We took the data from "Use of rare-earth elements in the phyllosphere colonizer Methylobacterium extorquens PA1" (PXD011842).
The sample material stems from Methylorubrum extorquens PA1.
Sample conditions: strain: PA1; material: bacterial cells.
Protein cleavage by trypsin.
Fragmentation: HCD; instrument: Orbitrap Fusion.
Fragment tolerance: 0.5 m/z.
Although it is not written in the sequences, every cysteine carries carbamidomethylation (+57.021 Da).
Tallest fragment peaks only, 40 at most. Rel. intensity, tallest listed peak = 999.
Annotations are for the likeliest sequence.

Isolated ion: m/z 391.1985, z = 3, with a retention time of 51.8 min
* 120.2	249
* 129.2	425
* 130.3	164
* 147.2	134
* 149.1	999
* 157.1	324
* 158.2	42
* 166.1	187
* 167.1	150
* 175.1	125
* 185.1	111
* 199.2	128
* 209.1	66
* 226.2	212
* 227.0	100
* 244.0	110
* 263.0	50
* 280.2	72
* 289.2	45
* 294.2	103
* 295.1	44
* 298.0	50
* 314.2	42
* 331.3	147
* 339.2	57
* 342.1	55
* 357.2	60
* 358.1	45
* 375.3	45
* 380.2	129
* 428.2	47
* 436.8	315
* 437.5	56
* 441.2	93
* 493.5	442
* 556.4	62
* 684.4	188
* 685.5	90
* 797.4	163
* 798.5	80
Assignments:
147.2 y1+
294.2 y2+
441.2 y3+
556.4 y4+
314.2 y5++
684.4 y6+
797.4 y7+
375.3 b3+
129.2 y1-H2O+
120.2 F immonium
685.5 y6+ iso1
798.5 y7+ iso1
Match: MDKIGADFFK
ID confidence: very high, 99%
Elemental formula: C54H82N12O15S; Matched intensity: 28%; Protein: Elongation factor G (fusA, A9W4P8); Precursor neutral mass: 1170.574 Da; Order not fixed by the main ion series: M1-K3